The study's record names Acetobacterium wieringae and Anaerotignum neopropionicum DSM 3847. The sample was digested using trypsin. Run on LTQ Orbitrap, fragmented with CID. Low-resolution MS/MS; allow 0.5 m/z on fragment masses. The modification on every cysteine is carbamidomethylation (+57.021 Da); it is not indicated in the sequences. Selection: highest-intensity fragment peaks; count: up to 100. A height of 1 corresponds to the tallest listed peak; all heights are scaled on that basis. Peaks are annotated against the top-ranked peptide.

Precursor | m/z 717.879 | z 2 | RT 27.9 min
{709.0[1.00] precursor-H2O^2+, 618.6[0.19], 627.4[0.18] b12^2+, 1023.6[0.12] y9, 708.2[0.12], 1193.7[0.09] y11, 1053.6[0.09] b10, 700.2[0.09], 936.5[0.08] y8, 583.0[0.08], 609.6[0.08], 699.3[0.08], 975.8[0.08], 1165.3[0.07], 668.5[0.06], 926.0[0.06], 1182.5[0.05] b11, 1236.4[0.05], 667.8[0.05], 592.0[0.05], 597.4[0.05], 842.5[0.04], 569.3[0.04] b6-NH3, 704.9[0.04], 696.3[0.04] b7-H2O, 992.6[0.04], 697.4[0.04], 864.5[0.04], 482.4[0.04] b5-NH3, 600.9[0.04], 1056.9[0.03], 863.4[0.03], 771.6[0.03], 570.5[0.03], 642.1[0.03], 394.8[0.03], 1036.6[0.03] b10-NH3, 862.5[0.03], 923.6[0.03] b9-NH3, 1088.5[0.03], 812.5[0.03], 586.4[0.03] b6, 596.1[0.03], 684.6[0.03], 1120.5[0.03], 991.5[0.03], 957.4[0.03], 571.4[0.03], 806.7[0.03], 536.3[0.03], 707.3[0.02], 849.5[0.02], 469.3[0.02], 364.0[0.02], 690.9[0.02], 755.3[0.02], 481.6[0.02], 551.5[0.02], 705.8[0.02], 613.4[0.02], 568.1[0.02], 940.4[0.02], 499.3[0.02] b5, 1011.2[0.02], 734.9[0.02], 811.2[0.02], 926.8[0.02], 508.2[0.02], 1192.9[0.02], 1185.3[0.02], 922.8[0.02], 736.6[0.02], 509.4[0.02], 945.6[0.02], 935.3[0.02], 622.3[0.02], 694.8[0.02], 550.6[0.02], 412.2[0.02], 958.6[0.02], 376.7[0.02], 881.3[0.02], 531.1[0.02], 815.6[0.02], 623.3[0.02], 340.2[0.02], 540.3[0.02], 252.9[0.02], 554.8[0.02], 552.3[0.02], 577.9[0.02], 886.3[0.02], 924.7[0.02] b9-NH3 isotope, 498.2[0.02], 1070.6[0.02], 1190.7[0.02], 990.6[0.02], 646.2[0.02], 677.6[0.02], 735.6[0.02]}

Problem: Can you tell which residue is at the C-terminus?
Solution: Y, tyrosine.

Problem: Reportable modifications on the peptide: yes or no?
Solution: The answer is no.

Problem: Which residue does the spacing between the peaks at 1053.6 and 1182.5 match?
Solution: The observed gap, 128.9, agrees with the residue mass of glutamate (E), 129.0.

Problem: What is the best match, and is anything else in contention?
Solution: QLGLSSKPEIEAY, probability 99%

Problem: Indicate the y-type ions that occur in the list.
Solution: y8, y9 and y11.